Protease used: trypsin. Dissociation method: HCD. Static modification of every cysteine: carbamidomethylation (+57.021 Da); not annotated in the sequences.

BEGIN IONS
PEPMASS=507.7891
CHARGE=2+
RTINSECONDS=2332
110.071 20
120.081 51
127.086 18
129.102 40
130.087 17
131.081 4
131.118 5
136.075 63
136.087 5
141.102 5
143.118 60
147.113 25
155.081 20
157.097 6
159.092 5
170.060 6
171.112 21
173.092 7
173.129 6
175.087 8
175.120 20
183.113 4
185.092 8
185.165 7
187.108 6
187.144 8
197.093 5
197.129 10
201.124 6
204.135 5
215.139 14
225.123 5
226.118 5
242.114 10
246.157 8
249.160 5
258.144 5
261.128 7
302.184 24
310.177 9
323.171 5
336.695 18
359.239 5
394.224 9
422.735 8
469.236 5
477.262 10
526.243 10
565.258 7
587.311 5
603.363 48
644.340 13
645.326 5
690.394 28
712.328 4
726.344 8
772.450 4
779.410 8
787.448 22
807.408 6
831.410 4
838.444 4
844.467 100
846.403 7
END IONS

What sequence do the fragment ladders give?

Precursor (2+) at m/z 507.7891: neutral mass 1013.564 Da.

From a start of water plus a proton (19.018), the y ions read from the C-terminal end:
y1 175.120: +156.102 = R
y2 246.157: +71.037 = A
y3 359.239: +113.082 = L/I
y5 603.363: +244.124 = a gap, perhaps F + P, or L/I + M
y6 690.394: +87.031 = S
y7 787.448: +97.054 = P
y8 844.467: +57.019 = G
Gap between the last y ion and the whole peptide (MH+): 170.10 = a gap, perhaps A + V, or G + L/I

These steps get as far as {170.10}GPS{244.124}LAR, leaving the gaps open. Read L as L or I.

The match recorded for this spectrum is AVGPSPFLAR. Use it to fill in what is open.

Gap 170.10 -> AV (170.106)
Gap 244.124 -> PF (244.121)
Peptide mass: 1013.566 Da (calculated).

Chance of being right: 0.99
Fragment matches:
immonium F	120.08
int GP-CO	127.09
int VG-CO	129.10
a2	143.12
int GP	155.08
int VG	157.10
b2	171.11
y1	175.12
int PS	185.09
int GPS	242.11
y2	246.16
y5²⁺	302.18
y6-H2O²⁺	336.70
y3	359.24
y7²⁺	394.22
y8²⁺	422.74
y5	603.36
y6	690.39
y7	787.45
y8	844.47